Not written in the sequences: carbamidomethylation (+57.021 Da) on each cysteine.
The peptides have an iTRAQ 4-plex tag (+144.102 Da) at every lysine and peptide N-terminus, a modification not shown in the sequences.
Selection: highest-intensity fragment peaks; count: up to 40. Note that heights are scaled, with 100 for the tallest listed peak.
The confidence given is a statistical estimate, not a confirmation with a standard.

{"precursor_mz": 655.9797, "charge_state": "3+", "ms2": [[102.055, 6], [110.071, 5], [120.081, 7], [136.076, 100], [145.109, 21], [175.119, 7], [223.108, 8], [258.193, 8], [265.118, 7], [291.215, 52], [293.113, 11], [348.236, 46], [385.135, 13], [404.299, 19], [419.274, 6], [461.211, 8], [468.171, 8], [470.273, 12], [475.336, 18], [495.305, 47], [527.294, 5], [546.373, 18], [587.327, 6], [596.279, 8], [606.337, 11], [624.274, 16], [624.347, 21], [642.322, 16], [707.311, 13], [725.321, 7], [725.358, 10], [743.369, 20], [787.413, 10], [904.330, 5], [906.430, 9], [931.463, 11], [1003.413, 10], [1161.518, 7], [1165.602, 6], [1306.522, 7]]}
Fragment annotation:
m/z 102.06: Imm-E
m/z 120.08: Imm-F
m/z 136.08: Imm-Y
m/z 145.11: tag ion
m/z 258.19: b1
m/z 265.12: internal-TY
m/z 291.22: y1
m/z 293.11: internal-YE
m/z 348.24: y2
m/z 385.14: internal-PN[+0.9840]GD
m/z 470.27: b3
m/z 495.31: y3
m/z 527.29: b4
m/z 606.34: y4-H2O
m/z 624.35: y4
m/z 642.32: b5
m/z 725.36: b6-H2O
m/z 743.37: b6
m/z 787.41: y5
m/z 906.43: b7
m/z 931.46: y7
m/z 1161.52: b10-H2O
Interpretation: LPN[+0.9840]GDTYEGSYEFGK, 0.98
Mods: deamidation on N3
Molecular formula: C83[13C]6H128N18[15N]2O30
Theoretical neutral mass: 1964.9247 Da
Precursor error: -3.8 ppm
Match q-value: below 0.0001
Taxon: Mus musculus
Stretches of unproven order: P2-N3, G9-S10

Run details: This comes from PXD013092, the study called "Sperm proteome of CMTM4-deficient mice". Origin (species): Mus musculus. Recorded for this sample: material: sperm; itraq mix: Cmtm4 knockout and wild type. The enzyme used for digestion was trypsin. Spectrometer: Q Exactive.